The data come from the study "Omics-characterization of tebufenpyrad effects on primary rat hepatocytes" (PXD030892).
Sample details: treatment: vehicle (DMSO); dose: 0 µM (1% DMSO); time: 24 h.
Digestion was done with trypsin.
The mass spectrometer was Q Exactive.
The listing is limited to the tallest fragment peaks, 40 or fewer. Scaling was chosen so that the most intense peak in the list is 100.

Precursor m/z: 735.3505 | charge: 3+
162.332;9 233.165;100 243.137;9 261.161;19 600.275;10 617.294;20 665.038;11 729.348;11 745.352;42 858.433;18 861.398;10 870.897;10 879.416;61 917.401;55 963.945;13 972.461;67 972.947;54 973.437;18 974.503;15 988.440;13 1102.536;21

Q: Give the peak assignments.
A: y5 (617.294) | y6 +Q (745.352) | y8 +GD (917.401) | y9 +A (988.440) | y15++ (879.416) | y17++ +AD (972.461) | b2 +LF (261.161) | b7 (861.398) | b8 +I (974.503) | b9 +Q (1102.536) | y5-NH3 (600.275) | y15-NH3++ (870.897) | y17-NH3++ (963.945) | a2 (233.165) | prec-H2O+++ (729.348)

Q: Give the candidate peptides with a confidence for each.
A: LFADEREIQNAGDQAQENR
Conf.: almost certain, 99%

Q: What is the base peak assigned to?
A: The m/z 233.165 peak is a2, meaning the first 2 residues (LF), charge 1+, minus CO.

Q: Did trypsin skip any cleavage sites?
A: It contains 1, located after R6.

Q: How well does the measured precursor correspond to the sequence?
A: Error +1.9 ppm vs. calculated m/z 735.3491.

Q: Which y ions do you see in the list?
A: y5, y6, y8, y9, y15 and y17.